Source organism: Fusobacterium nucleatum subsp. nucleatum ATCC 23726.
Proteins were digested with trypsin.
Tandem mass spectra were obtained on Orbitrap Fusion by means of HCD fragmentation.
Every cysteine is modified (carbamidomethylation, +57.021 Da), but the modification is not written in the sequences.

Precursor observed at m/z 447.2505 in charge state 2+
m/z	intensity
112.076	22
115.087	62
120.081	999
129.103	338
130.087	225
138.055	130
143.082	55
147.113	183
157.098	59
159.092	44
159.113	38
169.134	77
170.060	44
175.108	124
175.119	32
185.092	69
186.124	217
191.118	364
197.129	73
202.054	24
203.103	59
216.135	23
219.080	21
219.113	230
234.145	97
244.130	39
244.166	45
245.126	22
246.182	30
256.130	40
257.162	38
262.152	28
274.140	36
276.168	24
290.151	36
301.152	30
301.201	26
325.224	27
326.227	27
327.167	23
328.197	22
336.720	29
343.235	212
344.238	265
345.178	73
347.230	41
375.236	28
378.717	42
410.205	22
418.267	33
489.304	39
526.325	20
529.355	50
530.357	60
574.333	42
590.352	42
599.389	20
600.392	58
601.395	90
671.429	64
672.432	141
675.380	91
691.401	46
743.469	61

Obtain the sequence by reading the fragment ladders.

The precursor ion (m/z 447.2505, charge 2+) has a neutral mass of 892.486 Da.

The y ladder begins at 19.018 (water plus a proton) and is read from the C-terminus:
y1 147.113: +128.095 = K
y2 234.145: +87.032 = S
y3 347.230: +113.085 = L/I
y4 418.267: +71.037 = A
y5 489.304: +71.037 = A
y6 590.352: +101.048 = T
y7 691.401: +101.049 = T
The last y ion falls 202.09 short of MH+, which corresponds to a gap, perhaps A + M, or T + T

Together the steps give <gap 202.09>TTAALSK, with each open stretch written as its mass. Mass does not tell L from I, so L stands for either.

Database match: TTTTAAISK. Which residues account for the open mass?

Gap 202.09 -> TT (202.095)
Total: 892.487 Da calculated, 892.486 Da from the precursor.

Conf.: confident, 99%
Ion assignments: 147.113 [y1], 234.145 [y2], 347.230 [y3], 418.267 [y4], 489.304 [y5], 590.352 [y6], 691.401 [y7], 203.103 [b2], 129.103 [y1-H2O], 130.087 [y1-NH3], 216.135 [y2-H2O], 185.092 [b2-H2O], 175.108 [a2]